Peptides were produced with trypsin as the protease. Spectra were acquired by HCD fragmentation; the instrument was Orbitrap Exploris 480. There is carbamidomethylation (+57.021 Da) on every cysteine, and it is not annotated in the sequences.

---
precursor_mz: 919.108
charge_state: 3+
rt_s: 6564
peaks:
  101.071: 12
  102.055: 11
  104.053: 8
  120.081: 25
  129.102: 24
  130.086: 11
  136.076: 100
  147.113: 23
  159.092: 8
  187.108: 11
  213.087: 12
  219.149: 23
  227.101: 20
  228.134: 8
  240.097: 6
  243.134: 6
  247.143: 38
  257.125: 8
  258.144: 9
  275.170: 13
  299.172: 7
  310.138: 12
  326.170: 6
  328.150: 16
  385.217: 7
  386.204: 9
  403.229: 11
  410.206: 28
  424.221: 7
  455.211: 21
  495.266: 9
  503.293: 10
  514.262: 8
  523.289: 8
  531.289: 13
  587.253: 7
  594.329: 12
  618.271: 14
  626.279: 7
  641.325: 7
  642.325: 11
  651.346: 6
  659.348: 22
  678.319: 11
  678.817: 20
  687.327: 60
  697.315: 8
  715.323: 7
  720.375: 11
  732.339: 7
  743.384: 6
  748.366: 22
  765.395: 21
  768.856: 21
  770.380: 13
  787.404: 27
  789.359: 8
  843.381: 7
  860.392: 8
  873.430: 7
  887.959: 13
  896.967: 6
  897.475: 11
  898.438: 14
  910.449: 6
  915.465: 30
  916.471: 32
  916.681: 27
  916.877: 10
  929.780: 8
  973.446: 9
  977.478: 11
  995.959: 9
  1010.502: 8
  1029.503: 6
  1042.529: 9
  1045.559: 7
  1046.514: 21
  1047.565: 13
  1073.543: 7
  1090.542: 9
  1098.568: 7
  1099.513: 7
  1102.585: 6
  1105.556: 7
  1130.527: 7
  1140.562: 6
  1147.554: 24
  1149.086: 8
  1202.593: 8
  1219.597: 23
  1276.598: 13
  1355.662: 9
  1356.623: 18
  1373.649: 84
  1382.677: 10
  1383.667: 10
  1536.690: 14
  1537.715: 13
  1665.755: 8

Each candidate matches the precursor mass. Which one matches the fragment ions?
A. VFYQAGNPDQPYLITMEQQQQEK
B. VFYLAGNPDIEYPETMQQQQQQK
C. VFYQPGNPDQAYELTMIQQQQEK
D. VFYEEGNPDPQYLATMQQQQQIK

The answer is B, VFYLAGNPDIEYPETMQQQQQQK.

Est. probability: 99%
What each peak is:
  101.071 immonium Q
  102.055 immonium E
  104.053 immonium M
  120.081 immonium F
  129.102 y1-H2O
  130.086 y1-NH3
  136.076 immonium Y
  147.113 y1
  213.087 int. PD
  219.149 a2
  227.101 int. PE
  243.134 int. IE
  247.143 b2
  257.125 int. QQ
  258.144 y2-NH3
  275.170 y2
  310.138 int. PET-H2O
  326.170 int. PDI
  328.150 int. PET
  385.217 y3-H2O
  386.204 y3-NH3
  403.229 y3
  410.206 b3
  424.221 int. FYL
  455.211 int. PDIE
  514.262 y4-NH3
  523.289 b4
  531.289 y4
  587.253 int. PETMQ
  594.329 b5
  642.325 y5-NH3
  651.346 b6
  659.348 y5
  678.319 y11-H2O^2+
  678.817 y11-NH3^2+
  687.327 y11^2+
  748.366 b7-NH3
  765.395 b7
  768.856 y12^2+
  770.380 y6-NH3
  787.404 y6
  898.438 y7-NH3
  915.465 y7
  916.471 y7 M+1
  977.478 b9
  995.959 y16^2+
  1046.514 y8
  1073.543 b10-NH3
  1090.542 b10
  1130.527 y9-NH3
  1147.554 y9
  1219.597 b11
  1276.598 y10
  1356.623 y11-NH3
  1373.649 y11
  1382.677 b12
  1536.690 y12
  1665.755 y13